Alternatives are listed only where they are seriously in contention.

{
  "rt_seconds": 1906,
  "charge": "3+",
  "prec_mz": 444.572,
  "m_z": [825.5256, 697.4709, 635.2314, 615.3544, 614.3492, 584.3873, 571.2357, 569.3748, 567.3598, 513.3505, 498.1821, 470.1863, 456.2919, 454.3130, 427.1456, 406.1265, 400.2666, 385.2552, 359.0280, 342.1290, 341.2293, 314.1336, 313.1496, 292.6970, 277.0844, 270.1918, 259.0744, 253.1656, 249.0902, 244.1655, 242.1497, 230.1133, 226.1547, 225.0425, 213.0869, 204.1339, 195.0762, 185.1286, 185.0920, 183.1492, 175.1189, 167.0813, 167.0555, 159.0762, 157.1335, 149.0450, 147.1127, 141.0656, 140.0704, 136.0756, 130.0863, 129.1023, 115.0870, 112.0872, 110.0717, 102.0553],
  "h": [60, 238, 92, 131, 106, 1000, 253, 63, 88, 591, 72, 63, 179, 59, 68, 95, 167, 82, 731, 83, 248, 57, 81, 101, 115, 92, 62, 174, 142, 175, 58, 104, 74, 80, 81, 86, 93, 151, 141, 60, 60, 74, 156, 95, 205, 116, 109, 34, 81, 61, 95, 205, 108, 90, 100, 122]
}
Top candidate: M(ox)EETGALALRPK (0.99)
PTMs: oxidation on M1 | Bond coverage: 9 of 11 | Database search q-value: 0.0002 | Protein match: Small ribosomal subunit protein uS2 (rpsB, Q31K59) | Position in protein: 120-131 | Measured neutral mass: 1330.694 Da
Assignments:
ion	m/z
Imm-E	102.0553
Imm-R-NH3	112.0872
y1-H2O	129.1023
y1-NH3	130.0863
y1	147.1127
b2-CH4SO	213.0869
y2-H2O	226.1547
internal TGA	230.1133
internal GAL	242.1497
y2	244.1655
a2	249.0902
b2-H2O	259.0744
b2	277.0844
y5 2+	292.6970
internal ALR	341.2293
b3-CH4SO	342.1290
y3	400.2666
b3	406.1265
internal LALR	454.3130
y4	513.3505
y5-NH3	567.3598
b6-CH4SO	571.2357
y5	584.3873
b6	635.2314
y6	697.4709
y8	825.5256

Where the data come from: Taxon: Synechococcus elongatus PCC 7942 = FACHB-805. Recorded for this sample: strain: PCC 7942; material: isolated thylakoid membranes; genotype: wild type; medium: BG11; treatment: growth light (40 µmol photons m-2 s-1); time: 14 days. The enzyme used for digestion was trypsin. Recorded on Q Exactive.